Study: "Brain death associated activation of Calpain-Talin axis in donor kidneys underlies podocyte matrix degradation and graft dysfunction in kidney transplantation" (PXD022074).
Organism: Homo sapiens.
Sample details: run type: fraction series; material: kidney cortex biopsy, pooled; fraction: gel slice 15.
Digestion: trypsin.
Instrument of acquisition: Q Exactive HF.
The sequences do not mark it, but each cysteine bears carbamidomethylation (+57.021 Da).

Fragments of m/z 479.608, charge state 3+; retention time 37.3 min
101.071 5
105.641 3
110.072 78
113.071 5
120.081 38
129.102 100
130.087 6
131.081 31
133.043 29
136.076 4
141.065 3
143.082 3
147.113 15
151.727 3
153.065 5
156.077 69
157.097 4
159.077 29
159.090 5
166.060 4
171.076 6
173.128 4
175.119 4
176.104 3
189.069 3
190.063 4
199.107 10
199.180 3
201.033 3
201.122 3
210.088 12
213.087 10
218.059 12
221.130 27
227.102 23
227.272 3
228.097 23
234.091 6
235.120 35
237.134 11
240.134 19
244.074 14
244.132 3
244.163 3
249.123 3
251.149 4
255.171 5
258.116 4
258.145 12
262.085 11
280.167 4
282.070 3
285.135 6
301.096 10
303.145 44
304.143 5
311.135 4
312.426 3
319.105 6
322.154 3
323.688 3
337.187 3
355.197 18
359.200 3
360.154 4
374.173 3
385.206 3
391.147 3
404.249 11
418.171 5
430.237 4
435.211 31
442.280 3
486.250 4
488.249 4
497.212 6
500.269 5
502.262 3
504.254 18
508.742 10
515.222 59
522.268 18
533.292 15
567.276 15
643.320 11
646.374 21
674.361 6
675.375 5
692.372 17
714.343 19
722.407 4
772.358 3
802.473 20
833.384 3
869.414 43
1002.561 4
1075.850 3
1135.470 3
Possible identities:
#1 HPSLSIGVLEKEK (firm)
Mods: none
Intensity explained: 32%
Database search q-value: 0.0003
Source protein: L-2-hydroxyglutarate dehydrogenase, mitochondrial (L2HGDH, Q9H9P8)
Organism: Homo sapiens
Annotation:
  110.072 Imm-H
  129.102 y1-H2O
  130.087 y1-NH3
  147.113 y1
  235.120 b2
  258.145 y2-H2O
  304.143 b3-H2O
  322.154 b3
  323.688 y5^2+
  385.206 PSLS internal
  404.249 y3
  500.269 LEKE internal
  504.254 b5-H2O
  522.268 b5
  533.292 y4
  646.374 y5
  674.361 b7-H2O
  692.372 b7
  802.473 y7
Likely interfering peptide: TGCTFPEKPDFH [z=3] - y1 156.077, b2 159.077, y2 303.145, b3 319.105, y3 418.171, y4 515.222, y5 643.320, y6 772.358, y7 869.414